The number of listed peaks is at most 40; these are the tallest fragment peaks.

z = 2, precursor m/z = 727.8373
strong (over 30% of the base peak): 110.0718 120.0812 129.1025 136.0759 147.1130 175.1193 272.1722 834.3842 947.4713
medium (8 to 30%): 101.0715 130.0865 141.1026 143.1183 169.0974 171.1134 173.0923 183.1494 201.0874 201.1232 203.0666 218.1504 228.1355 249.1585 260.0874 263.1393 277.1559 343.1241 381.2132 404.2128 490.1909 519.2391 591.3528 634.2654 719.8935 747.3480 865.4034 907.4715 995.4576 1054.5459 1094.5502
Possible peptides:
* SDGTFISIDDGEAK 99%
PTMs: none
Theoretical neutral mass: 1453.6573 Da
Mass error: +1.9 ppm
Explained intensity: 40%
Cleavages seen: 11 of 13
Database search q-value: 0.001
Cleavage: one end was not made by the enzyme
Order not fixed by the main ion series: S1-D2, G11-E12
Fragment matches:
120.0812  F immonium
129.1025  y1-H2O
130.0865  y1-NH3
147.1130  y1
201.1232  y2-NH3
203.0666  b2
218.1504  y2
260.0874  b3
343.1241  b4-H2O
404.2128  y4
490.1909  b5-H2O
519.2391  y5
634.2654  y6
747.3480  y7
834.3842  y8
947.4713  y9
1094.5502  y10

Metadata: Enzyme used for proteolysis: trypsin. Spectra were acquired on Q Exactive.